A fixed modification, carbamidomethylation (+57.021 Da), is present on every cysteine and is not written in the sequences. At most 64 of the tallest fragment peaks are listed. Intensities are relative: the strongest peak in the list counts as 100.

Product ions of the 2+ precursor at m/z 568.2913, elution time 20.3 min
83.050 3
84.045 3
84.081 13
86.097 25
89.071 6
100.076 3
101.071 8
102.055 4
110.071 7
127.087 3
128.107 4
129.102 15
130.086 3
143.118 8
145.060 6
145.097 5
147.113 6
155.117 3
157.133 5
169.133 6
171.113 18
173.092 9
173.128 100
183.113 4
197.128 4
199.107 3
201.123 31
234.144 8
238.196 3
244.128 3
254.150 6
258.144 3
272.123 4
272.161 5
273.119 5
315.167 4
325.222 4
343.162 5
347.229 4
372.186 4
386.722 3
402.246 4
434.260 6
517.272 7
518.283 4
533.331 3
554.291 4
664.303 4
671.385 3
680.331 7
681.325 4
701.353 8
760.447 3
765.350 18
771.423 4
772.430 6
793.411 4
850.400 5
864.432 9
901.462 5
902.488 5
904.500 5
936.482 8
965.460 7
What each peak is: 402.246 -> y3 +QVR; 517.272 -> y4 +D; 664.303 -> y5 +M(ox); 765.350 -> y6 +T; 864.432 -> y7 +V; 965.460 -> y8 +T; 171.113 -> b2 +VA; 272.161 -> b3 +T; 701.353 -> y6-CH4SO; 254.150 -> b3-H2O; 143.118 -> a2; 84.045 -> Q-NH3 immonium; 101.071 -> Q immonium
Ranked matches:
#1 VATVTM(ox)DQVR | 99%
From protein: Large ribosomal subunit protein uL11 (rplK, E6MHT1)
Location: 97-106
Precursor neutral mass: 1134.568 Da
Order not fixed by the main ion series: V1-A2, Q8-R10

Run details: Species listed for the study: Anaerostipes caccae and Pseudoramibacter alactolyticus. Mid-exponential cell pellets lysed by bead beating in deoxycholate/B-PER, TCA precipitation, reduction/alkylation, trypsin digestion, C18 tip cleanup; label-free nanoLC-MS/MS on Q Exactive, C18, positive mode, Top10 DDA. Experimental condition: material: cells; time: mid-exponential phase. Enzymatic digestion was performed using trypsin. Instrument and fragmentation method: Q Exactive, HCD.